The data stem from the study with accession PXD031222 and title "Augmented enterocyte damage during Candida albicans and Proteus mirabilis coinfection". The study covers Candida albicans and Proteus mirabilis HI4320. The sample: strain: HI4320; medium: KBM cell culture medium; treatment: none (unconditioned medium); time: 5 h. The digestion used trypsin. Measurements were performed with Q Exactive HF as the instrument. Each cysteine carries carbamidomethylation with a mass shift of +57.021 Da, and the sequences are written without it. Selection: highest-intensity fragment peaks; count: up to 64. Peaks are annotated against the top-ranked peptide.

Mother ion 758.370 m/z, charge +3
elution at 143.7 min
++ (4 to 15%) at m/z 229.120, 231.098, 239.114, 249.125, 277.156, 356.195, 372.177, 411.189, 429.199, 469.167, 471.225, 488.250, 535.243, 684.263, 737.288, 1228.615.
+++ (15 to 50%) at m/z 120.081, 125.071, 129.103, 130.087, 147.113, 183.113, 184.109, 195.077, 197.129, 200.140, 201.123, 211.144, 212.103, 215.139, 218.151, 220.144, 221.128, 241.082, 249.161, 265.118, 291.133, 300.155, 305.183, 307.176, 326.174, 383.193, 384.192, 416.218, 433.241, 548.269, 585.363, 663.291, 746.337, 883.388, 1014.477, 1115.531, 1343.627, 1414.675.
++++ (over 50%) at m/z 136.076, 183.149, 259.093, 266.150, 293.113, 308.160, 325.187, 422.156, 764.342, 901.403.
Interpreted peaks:
147.113,y1
218.151,y2
305.183,y3
433.241,y4
548.269,y5
663.291,y6
764.342,y7
901.403,y8
1014.477,y9
1115.531,y10
1228.615,y11
1343.627,y12
1414.675,y13
212.103,b2
325.187,b3
488.250,b4
746.337,b6
129.103,y1-H2O
130.087,y1-NH3
200.140,y2-H2O
201.123,y2-NH3
416.218,y4-NH3
883.388,y8-H2O
195.077,b2-NH3
307.176,b3-H2O
308.160,b3-NH3
471.225,b4-NH3
184.109,a2
183.149,PL-CO internal
197.129,IT-H2O internal
211.144,PL internal
215.139,IT internal
229.120,DI internal
231.098,EE-CO internal
239.114,HT internal
241.082,EE-H2O internal
249.161,LY-CO internal
259.093,EE internal
265.118,YE-CO internal
277.156,LY internal
293.113,YE internal
300.155,IAD internal
372.177,EEI internal
422.156,YEE internal
429.199,EIAD internal
469.167,HTDD internal
535.243,LYEE internal
136.076,immonium Y
Best candidate: NPLYEEIADITIHTDDQSAK
How sure: 99%
Modifications: none | Theoretical neutral mass: 2272.0859 Da | Backbone bonds with an ion: 17 of 19 | From protein: Shikimate kinase 1 (aroK, B4F0B0) | Precursor neutral mass: 2272.088 Da